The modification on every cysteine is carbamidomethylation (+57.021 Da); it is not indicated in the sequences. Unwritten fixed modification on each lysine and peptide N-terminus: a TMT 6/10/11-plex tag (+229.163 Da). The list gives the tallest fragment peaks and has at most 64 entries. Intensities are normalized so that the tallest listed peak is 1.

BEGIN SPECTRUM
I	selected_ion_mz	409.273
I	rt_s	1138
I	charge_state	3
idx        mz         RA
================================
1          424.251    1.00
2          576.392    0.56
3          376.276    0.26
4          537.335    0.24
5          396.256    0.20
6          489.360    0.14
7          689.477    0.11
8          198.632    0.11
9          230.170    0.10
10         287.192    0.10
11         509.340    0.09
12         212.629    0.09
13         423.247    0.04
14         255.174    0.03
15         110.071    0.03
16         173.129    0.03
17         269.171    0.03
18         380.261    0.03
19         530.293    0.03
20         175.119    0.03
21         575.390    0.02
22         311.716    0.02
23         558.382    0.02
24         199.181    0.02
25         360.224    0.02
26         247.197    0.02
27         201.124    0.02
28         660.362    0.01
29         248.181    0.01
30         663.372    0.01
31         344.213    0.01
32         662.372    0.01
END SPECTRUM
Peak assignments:
imm. H	110.071
internal-IS-CO	173.129
internal-IS	201.124
b2(2+)	212.629
cleaved tag	230.170
b3(2+)	269.171
b1	287.192
b5-H2O(2+)	360.224
y1	376.276
a2	396.256
b2	424.251
y2	489.360
a3	509.340
b3	537.335
y3-H2O	558.382
y3	576.392
y4	689.477
Peptide call: GHIISLK
Reliability: 99%
Other contenders: none
Molecular formula: C51[13C]8H102N12[15N]2O13
Theoretical neutral mass: 1224.7960 Da
Bonds covered: 6 of 6
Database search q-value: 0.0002
Protein match: Dynein axonemal intermediate chain 1 (DNAI1, Q9UI46)
Species: Homo sapiens

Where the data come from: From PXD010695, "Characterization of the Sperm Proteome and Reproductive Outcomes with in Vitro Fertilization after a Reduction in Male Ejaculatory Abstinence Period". The specimen is from Homo sapiens. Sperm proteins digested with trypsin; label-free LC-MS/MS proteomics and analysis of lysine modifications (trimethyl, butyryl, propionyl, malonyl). Recorded for this sample: material: sperm from semen; clinical group: normal. Enzymatic digestion was performed using trypsin. Acquisition: HCD on Orbitrap Fusion.